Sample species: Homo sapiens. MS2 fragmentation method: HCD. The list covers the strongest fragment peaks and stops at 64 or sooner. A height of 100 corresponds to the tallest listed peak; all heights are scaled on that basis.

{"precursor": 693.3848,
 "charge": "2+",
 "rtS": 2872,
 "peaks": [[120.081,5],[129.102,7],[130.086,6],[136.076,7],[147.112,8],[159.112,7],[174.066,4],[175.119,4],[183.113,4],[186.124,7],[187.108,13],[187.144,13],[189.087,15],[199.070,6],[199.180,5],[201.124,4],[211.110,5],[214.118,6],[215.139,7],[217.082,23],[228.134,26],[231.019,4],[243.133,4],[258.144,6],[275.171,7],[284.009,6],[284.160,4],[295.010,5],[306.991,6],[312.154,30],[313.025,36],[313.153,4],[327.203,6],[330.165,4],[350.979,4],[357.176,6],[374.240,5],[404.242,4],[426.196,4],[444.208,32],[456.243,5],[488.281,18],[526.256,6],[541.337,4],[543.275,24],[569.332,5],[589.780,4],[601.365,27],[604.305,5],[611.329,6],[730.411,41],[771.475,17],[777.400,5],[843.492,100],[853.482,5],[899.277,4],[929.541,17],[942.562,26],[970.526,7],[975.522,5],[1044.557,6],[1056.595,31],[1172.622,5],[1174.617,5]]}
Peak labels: [(147.112, "y1 +K"), (275.171, "y2 +Q"), (374.240, "y3 +V"), (488.281, "y4 +N"), (601.365, "y5 +L"), (730.411, "y6 +E"), (843.492, "y7 +I"), (942.562, "y8 +V"), (1056.595, "y9 +N"), (217.082, "b2 +DT"), (330.165, "b3 +L"), (444.208, "b4 +N"), (543.275, "b5 +V"), (129.102, "y1-18"), (130.086, "y1-17"), (258.144, "y2-17"), (199.070, "b2-18"), (312.154, "b3-18"), (426.196, "b4-18"), (189.087, "a2"), (186.124, "int NV-28"), (187.144, "int TL-28"), (214.118, "int NV"), (215.139, "int TL"), (228.134, "int LN"), (243.133, "int IE"), (327.203, "int LNV"), (357.176, "int ELN"), (456.243, "int NVIE")]
Putative IDs:
1) DTLNVIELNVQK	99%
PTMs: none
Elemental formula: C60H104N16O21
Explained intensity: 68%
Bond coverage: 10 of 11
Residues the ladder does not order: D1-T2